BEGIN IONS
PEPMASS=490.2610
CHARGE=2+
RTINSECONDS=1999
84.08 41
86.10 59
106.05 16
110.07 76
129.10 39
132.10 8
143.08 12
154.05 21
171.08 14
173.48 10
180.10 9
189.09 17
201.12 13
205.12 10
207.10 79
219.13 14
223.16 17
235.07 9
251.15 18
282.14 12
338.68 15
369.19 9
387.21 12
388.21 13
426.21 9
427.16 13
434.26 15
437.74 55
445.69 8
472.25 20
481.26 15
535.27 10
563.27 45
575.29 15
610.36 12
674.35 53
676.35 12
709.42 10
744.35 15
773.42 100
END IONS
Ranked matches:
- KM[Oxidation]IDAVVTS	99%
Modifications: oxidation on M2; Molecular formula: C41H74N10O15S; Matched intensity: 52%; Cleavages seen: 4 of 8; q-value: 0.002; Measured neutral mass: 978.507 Da
Interpreted peaks: {"imm. K-NH3": 84.08, "imm. L/I": 86.10, "y1": 106.05, "y2-H2O": 189.09, "VT internal": 201.12, "y2": 207.10, "b7(2+)": 387.21, "b8(2+)": 437.74, "precursor-H2O(2+)": 481.26, "b5": 575.29, "b6-CH4SO": 610.36, "b6": 674.35, "b7-CH4SO": 709.42, "b7": 773.42}

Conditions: Biological source: Homo sapiens. Experimental condition: run type: fraction series; strain: SK-N-MC expressing HLA-A*02:01; material: cells; health: Ewing sarcoma; treatment: interferon gamma; dose: 100 IU/mL; time: 24 h; extract: HLA class I peptides (bb7.2 immunoprecipitation); fraction: 4. Digestion: none; peptides measured without protease treatment. Instrument: Orbitrap Fusion; fragmentation: HCD.